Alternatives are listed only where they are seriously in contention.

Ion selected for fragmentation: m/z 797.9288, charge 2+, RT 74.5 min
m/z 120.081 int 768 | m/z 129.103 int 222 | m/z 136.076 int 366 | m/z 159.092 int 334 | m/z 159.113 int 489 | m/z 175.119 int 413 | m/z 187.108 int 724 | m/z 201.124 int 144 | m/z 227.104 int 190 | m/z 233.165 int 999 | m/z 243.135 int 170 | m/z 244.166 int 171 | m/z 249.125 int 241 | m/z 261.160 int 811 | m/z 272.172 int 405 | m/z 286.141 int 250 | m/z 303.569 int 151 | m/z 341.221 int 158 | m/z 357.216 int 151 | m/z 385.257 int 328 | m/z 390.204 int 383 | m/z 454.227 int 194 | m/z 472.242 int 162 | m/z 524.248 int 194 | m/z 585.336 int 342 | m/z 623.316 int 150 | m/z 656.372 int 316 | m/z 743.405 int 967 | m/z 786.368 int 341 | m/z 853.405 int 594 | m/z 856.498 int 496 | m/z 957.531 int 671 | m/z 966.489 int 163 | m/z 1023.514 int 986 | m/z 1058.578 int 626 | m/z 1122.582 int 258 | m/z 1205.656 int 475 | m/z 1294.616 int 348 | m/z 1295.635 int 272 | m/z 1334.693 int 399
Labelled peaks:
175.12 y1
272.17 y2
385.26 y3
585.34 y5
656.37 y6
743.41 y7
856.50 y8
957.53 y9
1058.58 y10
1205.66 y11
1334.69 y12
261.16 b2
390.20 b3
233.17 a2
201.12 internal LS
243.14 internal LE
249.13 internal FT
120.08 imm(F)
Matches:
  FLEFTTLSAAELPR - 99%
Molecular formula: C74H115N17O22
Theoretical neutral mass: 1593.8403 Da
Share of listed intensity explained: 57%
Cleavages seen: 11 of 13
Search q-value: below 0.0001
From protein: Raftlin, lipid raft linker 1 (RFTN1, A0AAA9T9U8)
Protein positions: 105-118
Precursor neutral mass: 1593.843 Da
Stretches of unproven order: F1-L2, A10-E11
Further peaks fit a co-eluting peptide: SVLGDVGITEVFSDR/2 at m/z 797.41, with b2 187.11, b4 357.22, b5 472.24, y4 524.25, y5 623.32, y7 853.41, y8 966.49, y9 1023.51, y10 1122.58

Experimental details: The sample analysed here came from Bos taurus. The sample: strain: German Holstein; material: kidney cortex and medulla; medium: total mixed ration, 15% crude protein. The peptides come from proteins digested with trypsin. Acquired on Q Exactive HF.